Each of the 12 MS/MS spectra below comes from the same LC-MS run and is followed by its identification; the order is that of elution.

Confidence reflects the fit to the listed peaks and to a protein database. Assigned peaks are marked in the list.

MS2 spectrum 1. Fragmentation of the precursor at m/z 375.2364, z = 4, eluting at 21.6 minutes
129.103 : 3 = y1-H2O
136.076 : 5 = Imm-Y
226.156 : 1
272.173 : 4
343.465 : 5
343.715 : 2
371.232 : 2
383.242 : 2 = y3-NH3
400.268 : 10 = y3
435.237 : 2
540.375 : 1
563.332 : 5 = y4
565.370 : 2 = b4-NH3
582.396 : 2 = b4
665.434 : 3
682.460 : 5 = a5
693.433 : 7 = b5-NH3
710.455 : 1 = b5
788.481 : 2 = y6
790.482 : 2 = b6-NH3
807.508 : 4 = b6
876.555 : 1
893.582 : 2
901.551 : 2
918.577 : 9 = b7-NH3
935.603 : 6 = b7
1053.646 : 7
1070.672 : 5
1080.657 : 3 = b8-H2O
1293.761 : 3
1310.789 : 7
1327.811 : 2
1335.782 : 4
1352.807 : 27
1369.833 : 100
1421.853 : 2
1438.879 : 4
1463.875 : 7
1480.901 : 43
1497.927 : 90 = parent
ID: RLRRQPKYPRK [confident]
Modifications: none
Calculated mass: 1496.9164 Da
Explained intensity: 40%
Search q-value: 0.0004
Taxon: Homo sapiens
Observed mass: 1496.916 Da

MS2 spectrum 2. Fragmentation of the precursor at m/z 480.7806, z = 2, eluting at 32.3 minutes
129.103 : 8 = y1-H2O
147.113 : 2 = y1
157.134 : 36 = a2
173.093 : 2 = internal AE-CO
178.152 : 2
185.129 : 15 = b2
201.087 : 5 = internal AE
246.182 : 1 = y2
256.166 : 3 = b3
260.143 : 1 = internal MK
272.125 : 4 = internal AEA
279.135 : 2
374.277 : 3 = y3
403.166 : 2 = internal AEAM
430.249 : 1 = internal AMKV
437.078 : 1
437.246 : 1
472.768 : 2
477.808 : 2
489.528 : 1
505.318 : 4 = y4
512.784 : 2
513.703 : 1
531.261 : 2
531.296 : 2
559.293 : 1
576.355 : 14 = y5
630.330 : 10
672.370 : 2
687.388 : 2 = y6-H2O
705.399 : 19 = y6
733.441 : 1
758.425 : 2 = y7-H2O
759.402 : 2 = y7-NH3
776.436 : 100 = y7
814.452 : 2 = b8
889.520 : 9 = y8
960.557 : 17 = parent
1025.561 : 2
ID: AIAEAMKVK [confident]
Modifications: none
Calculated mass: 959.5474 Da
Explained intensity: 88%
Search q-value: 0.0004
Taxon: Homo sapiens
Observed mass: 959.547 Da

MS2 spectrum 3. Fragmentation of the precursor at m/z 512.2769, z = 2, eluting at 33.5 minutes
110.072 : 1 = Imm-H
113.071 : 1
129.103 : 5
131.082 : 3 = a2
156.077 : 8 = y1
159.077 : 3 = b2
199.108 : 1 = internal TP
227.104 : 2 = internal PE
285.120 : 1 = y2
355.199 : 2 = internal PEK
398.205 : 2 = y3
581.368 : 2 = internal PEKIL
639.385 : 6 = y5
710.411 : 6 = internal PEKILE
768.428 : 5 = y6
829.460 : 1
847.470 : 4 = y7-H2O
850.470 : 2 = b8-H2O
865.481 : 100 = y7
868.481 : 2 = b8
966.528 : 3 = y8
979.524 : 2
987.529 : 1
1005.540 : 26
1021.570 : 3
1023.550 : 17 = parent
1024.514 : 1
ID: GTPEKILEH [confident]
Modifications: none
Calculated mass: 1022.5397 Da
Explained intensity: 81%
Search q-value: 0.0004
Observed mass: 1022.539 Da

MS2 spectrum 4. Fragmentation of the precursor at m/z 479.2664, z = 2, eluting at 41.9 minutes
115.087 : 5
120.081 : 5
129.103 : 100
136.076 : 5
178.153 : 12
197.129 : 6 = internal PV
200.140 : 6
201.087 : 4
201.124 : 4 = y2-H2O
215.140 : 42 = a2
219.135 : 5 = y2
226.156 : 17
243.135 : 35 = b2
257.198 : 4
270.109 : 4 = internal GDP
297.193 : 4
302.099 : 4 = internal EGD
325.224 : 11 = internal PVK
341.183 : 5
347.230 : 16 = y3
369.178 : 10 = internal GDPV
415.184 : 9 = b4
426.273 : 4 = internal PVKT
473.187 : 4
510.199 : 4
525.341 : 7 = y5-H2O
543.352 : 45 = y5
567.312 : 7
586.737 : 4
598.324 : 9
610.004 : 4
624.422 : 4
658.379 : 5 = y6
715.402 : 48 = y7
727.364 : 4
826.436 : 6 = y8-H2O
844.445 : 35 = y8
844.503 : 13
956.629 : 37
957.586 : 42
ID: LEGDPVKTV [confident]
Modifications: none
Calculated mass: 956.5179 Da
Explained intensity: 50%
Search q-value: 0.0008
Taxon: Homo sapiens
Observed mass: 956.518 Da

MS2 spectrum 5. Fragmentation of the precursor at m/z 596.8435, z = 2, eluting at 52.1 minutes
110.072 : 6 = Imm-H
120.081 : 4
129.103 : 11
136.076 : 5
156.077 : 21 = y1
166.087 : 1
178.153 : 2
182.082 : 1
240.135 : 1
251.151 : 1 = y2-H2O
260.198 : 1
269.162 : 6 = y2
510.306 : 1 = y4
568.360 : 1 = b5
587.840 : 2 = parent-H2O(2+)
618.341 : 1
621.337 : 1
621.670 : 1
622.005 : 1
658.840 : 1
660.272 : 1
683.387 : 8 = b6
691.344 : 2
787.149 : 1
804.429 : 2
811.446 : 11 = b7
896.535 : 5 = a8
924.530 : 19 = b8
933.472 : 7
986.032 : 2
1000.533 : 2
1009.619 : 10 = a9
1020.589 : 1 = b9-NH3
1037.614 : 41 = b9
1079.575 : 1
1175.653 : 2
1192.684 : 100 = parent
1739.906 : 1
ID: RVAQLDQLLH [confident]
Modifications: none
Calculated mass: 1191.6724 Da
Explained intensity: 81%
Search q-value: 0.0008
Taxon: Homo sapiens
Observed mass: 1191.672 Da

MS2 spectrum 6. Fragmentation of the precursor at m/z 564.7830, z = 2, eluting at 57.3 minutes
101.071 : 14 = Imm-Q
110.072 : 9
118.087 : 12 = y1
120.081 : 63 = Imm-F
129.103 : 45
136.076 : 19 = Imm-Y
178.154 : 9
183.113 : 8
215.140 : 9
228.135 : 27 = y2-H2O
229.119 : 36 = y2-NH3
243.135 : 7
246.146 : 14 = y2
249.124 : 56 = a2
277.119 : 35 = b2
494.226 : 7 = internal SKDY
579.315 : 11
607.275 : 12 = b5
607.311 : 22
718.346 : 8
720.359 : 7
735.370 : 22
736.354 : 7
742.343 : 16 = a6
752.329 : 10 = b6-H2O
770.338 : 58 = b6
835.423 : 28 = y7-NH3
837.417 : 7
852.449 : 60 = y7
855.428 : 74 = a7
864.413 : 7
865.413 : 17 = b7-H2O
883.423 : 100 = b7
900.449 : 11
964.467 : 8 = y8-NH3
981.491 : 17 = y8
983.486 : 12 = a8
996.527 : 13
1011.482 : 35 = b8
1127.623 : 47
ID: FESKDYLQV [confident]
Modifications: none
Calculated mass: 1127.5499 Da
Explained intensity: 75%
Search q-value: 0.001
Taxon: Homo sapiens
Observed mass: 1127.551 Da

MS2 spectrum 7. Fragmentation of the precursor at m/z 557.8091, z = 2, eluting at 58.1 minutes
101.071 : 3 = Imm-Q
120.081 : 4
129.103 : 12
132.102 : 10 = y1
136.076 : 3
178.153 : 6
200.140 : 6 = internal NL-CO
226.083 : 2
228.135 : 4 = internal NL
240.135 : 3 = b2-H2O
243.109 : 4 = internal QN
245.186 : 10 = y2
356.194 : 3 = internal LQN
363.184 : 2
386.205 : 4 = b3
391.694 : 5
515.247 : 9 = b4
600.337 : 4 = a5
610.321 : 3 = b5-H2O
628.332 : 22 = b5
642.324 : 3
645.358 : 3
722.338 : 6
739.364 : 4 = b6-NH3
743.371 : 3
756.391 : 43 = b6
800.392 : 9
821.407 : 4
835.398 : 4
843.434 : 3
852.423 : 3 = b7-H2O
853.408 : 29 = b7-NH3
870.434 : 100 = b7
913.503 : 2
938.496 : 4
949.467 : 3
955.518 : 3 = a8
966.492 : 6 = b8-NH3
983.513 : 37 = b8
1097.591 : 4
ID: KEQELQNLL [confident]
Modifications: none
Calculated mass: 1113.6030 Da
Explained intensity: 79%
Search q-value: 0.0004
Taxon: Homo sapiens
Observed mass: 1113.604 Da

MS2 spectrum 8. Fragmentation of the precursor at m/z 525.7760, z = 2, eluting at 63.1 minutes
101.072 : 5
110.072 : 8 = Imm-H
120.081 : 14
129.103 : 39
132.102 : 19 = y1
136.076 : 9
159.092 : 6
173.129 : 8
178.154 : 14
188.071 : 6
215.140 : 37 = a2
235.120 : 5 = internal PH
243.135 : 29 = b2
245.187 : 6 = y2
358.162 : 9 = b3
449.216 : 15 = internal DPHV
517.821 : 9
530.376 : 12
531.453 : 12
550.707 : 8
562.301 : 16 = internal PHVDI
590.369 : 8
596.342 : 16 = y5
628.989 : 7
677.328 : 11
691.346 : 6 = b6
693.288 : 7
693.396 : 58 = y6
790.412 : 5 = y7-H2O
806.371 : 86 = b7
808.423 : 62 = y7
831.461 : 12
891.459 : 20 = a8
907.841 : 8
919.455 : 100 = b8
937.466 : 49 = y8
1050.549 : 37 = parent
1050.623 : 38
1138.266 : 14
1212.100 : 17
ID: LEDPHVDII [confident]
Modifications: none
Calculated mass: 1049.5393 Da
Explained intensity: 69%
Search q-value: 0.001
Taxon: Homo sapiens
Observed mass: 1049.537 Da

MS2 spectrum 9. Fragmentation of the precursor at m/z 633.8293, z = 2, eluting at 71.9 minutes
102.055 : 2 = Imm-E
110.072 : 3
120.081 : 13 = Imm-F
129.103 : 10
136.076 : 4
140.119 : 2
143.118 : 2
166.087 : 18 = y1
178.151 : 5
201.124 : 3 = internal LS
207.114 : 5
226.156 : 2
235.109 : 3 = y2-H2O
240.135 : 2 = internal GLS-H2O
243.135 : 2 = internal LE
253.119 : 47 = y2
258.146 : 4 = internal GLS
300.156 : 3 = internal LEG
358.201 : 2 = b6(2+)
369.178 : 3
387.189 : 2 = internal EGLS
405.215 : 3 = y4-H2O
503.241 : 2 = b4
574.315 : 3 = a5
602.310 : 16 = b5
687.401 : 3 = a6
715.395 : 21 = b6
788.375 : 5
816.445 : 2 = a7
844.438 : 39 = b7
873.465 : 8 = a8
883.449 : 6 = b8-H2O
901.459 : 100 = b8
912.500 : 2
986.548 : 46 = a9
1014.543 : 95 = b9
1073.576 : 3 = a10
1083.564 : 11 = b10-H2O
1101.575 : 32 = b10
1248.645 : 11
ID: MRQSVLEGLSF [confident]
Modifications: none
Calculated mass: 1265.6438 Da
Explained intensity: 90%
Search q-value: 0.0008
Taxon: Homo sapiens
Observed mass: 1265.644 Da

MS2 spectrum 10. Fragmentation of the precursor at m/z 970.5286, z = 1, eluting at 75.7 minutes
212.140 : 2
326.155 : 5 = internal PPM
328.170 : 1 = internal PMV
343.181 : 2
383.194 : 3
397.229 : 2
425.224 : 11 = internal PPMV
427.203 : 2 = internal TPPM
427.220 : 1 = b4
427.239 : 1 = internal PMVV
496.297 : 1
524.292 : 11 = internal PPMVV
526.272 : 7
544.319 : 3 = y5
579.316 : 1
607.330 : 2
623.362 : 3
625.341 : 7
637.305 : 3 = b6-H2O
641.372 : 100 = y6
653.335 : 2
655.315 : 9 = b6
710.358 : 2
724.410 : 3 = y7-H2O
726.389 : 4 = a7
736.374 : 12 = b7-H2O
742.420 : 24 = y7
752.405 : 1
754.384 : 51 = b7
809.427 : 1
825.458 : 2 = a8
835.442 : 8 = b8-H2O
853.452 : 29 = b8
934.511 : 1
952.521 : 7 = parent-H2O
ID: VETPPMVVV [confident]
Modifications: none
Calculated mass: 969.5205 Da
Explained intensity: 88%
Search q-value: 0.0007
Taxon: Homo sapiens
Observed mass: 969.521 Da

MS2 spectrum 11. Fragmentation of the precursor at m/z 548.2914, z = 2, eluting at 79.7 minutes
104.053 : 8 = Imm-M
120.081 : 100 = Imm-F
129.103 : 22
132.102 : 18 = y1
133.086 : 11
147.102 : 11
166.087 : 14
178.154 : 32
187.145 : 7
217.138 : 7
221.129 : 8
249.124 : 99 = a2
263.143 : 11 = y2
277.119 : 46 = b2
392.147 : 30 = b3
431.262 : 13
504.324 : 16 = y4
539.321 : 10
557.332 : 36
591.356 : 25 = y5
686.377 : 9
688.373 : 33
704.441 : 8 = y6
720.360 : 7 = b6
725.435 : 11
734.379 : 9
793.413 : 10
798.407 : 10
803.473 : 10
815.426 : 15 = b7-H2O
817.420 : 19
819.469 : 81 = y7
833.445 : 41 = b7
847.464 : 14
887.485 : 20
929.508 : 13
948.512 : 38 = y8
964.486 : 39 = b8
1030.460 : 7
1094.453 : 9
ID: FEDLSKLMI [confident]
Modifications: none
Calculated mass: 1094.5682 Da
Explained intensity: 63%
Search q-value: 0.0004
Taxon: Homo sapiens
Observed mass: 1094.568 Da

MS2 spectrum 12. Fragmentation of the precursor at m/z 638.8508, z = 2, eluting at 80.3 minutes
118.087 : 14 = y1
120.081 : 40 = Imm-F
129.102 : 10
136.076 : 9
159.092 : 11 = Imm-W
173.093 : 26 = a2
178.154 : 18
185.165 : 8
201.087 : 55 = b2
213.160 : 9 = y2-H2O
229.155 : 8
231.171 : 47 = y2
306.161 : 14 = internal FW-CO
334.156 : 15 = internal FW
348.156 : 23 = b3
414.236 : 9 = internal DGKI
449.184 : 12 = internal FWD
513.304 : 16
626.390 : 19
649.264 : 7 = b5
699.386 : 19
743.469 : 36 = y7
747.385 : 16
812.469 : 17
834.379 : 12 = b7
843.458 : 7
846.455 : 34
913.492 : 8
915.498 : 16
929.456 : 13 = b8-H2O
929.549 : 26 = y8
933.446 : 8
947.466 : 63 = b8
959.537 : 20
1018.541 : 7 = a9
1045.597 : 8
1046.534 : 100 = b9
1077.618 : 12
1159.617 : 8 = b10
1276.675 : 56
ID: AEFWDGKIVLV [confident]
Modifications: none
Calculated mass: 1275.6863 Da
Explained intensity: 64%
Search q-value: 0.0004
Taxon: Homo sapiens
Observed mass: 1275.687 Da

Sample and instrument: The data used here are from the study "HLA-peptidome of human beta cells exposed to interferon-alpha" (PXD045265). Species: Homo sapiens. Recorded for this sample: strain: ECN90 beta-cell line; material: pancreatic beta cells; treatment: interferon-alpha; fraction: even HPLC fractions pool. Protease treatment was omitted before the peptides were measured. These spectra were measured on Q Exactive HF.